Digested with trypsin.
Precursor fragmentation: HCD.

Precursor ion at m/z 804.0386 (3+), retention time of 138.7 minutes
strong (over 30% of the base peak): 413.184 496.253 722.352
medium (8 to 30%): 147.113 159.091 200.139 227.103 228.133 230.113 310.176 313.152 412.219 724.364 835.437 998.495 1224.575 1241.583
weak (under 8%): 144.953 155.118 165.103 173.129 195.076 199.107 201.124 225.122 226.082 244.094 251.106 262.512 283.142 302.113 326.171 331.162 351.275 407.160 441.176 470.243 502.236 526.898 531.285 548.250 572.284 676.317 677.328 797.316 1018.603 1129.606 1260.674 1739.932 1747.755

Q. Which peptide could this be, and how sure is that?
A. TQTVWDYFQNEYLPEWYK (very high)

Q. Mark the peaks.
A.
y1 147.113
y2 310.176
y3 496.253
y4++ 313.152
y5 722.352
y6 835.437
y7 998.495
y9 1241.583
b2 230.113
b3 331.162
y10-H2O++ 676.317
b4-H2O 412.219
TV-CO internal 173.129
PE-CO internal 199.107
TV internal 201.124
NE-H2O internal 226.082
PE internal 227.103
NE internal 244.094
WD internal 302.113
PEW internal 413.184
imm. W 159.091